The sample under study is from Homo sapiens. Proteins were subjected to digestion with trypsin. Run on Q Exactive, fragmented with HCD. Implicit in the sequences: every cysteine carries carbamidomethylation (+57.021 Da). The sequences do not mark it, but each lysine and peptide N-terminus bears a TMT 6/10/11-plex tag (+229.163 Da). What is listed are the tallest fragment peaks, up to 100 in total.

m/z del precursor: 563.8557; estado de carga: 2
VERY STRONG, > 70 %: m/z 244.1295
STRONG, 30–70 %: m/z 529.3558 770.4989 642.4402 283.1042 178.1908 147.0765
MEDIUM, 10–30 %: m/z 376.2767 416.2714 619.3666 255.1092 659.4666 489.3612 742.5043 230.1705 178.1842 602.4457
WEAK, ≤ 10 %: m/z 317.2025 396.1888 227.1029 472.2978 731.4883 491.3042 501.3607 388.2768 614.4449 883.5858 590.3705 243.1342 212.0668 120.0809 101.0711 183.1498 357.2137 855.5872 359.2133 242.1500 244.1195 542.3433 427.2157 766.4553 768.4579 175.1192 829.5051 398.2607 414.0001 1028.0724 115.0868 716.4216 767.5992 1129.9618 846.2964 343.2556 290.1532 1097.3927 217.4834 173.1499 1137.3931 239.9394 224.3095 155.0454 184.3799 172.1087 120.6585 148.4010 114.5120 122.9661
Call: SVLLQLPQ (99%)
Elemental formula: C49[13C]4H92N11[15N]O14 | Calculated monoisotopic mass: 1125.6960 Da | Bond coverage: 7 of 7 | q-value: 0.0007 | Source protein: Prohibitin 1 (PHB1, P35232) | Residues: 265-272
Annotated peaks:
| m/z | ion |
|---|---|
| 147.0765 | y1 |
| 244.1295 | y2 |
| 357.2137 | y3 |
| 317.2025 | b1 |
| 416.2714 | b2 |
| 529.3558 | b3 |
| 642.4402 | b4 |
| 770.4989 | b5 |
| 883.5858 | b6 |
| 227.1029 | y2-NH3 |
| 398.2607 | b2-H2O |
| 388.2768 | a2 |
| 501.3607 | a3 |
| 614.4449 | a4 |
| 742.5043 | a5 |
| 855.5872 | a6 |
| 242.1500 | int. LQ |
| 101.0711 | immonium Q |
| 230.1705 | tag ion |